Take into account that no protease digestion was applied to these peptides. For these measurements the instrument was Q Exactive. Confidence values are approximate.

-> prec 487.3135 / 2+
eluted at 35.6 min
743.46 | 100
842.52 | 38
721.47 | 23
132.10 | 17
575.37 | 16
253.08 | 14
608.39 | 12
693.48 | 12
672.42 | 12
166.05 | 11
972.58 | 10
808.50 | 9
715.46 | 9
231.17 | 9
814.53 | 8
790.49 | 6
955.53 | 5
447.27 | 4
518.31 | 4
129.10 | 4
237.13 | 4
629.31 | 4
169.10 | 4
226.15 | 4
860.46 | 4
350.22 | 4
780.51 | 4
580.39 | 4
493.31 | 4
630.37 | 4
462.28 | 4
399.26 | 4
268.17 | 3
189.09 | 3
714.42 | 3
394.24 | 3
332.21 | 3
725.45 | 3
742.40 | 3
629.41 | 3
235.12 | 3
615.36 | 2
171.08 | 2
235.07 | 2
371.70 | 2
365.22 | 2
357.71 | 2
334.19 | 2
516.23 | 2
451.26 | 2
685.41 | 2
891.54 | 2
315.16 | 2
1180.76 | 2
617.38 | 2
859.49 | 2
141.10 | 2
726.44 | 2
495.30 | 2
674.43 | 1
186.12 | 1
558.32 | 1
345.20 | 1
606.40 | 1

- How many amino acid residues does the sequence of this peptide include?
  It contains 9 residues.

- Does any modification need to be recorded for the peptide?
  No, none.

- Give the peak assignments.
  743.46: b7 | 842.52: b8 | 132.10: y1 | 575.37: b5 | 672.42: b6 | 715.46: a7 | 231.17: y2 | 814.53: a8 | 447.27: internal-PHVL | 237.13: internal-HV | 169.10: internal-PA | 226.15: b2 | 350.22: internal-HVL | 462.28: b4 | 399.26: y4 | 268.17: internal-PAV | 235.12: internal-PH | 615.36: internal-PHVLPA | 334.19: internal-PHV | 141.10: internal-PA-CO | 345.20: b3-H2O

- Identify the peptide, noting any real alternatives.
  KPHVLPAVL
Est. probability: 99%

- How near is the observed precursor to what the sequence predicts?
  The expected m/z is 487.3133, making the error +0.4 ppm.

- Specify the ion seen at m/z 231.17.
  Peak m/z 231.17 -> y2: the last 2 residues (VL), charge 1+.

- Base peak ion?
  The peak at m/z 743.46 is assigned to b7, which represents the first 7 residues (KPHVLPA), charge 1+.